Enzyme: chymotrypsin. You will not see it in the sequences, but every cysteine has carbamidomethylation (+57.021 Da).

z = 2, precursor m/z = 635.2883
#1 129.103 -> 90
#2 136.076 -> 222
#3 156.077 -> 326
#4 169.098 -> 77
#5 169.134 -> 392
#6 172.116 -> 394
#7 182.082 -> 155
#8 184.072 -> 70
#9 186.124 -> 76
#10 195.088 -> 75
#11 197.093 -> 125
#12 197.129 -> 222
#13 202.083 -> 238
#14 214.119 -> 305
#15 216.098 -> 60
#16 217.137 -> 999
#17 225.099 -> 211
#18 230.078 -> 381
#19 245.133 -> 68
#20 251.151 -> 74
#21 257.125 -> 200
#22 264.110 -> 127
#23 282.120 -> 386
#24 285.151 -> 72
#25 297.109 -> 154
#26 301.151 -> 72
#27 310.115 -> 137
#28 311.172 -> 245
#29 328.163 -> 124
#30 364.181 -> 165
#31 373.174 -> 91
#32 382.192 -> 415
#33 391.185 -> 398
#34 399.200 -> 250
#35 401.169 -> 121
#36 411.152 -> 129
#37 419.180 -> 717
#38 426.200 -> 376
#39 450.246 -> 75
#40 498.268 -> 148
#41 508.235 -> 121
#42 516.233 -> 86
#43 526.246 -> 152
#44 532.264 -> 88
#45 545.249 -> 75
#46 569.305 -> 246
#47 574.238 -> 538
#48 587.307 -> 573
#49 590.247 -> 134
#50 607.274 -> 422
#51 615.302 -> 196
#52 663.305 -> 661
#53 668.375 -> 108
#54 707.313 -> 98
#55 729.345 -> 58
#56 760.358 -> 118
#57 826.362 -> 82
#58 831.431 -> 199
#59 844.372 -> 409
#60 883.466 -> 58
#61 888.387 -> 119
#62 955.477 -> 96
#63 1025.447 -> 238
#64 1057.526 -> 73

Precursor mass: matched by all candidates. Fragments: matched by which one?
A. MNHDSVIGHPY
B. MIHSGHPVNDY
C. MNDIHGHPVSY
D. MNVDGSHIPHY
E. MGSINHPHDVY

Option B. The number of matched b and y ions is 1 for A, 11 for B, 1 for C, 1 for D and 1 for E.

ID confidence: 99%
What each peak is: 182.08 is y1+ | 297.11 is y2+ | 411.15 is y3+ | 607.27 is y5+ | 888.39 is y8+ | 1025.45 is y9+ | 245.13 is b2+ | 382.19 is b3+ | 526.25 is b5+ | 663.31 is b6+ | 760.36 is b7+ | 590.25 is y5-NH3+ | 364.18 is b3-H2O+ | 508.24 is b5-H2O+ | 217.14 is a2+ | 264.11 is internal HSG-H2O | 282.12 is internal HSG | 311.17 is internal PVN | 419.18 is internal HSGH | 426.20 is internal PVND | 136.08 is Y immonium